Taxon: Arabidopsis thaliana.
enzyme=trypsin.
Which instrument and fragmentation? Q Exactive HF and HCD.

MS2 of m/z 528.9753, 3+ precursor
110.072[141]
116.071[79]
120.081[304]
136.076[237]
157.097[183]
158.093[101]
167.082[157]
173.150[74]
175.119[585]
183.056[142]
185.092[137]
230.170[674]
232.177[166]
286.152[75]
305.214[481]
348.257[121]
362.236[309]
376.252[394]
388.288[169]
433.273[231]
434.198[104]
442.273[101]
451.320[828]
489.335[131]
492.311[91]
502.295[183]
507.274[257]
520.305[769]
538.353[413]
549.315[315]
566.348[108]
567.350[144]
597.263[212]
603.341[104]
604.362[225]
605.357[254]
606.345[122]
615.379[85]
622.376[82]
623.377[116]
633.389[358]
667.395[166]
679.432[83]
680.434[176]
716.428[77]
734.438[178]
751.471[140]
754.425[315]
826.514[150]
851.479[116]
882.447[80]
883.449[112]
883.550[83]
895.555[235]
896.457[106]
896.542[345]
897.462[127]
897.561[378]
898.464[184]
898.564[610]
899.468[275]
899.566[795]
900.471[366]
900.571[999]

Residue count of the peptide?
Peptide length = 10 residues.

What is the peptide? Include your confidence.
[+304.2071]-GASITPSESK[+304.2071], probability 99%

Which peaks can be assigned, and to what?
| m/z | ion |
|---|---|
| 451.320 | y1+ |
| 538.353 | y2+ |
| 667.395 | y3+ |
| 754.425 | y4+ |
| 851.479 | y5+ |
| 362.236 | b1+ |
| 433.273 | b2+ |
| 520.305 | b3+ |
| 633.389 | b4+ |
| 734.438 | b5+ |
| 603.341 | y9-H2O++ |
| 502.295 | b3-H2O+ |
| 615.379 | b4-H2O+ |
| 716.428 | b5-H2O+ |
| 492.311 | a3+ |
| 305.214 | tag ion |

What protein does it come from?
Protein SGT1 homolog A (SGT1A, Q9SUR9), residues 96 to 105 (shared; other genes: 2).

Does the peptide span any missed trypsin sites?
Missed cleavages: none.

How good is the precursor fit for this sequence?
Theory gives m/z 528.9745; the error is then +1.6 ppm.

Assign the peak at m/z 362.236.
That's b1+ at m/z 362.236, in other words the first residue (G), charge 1+.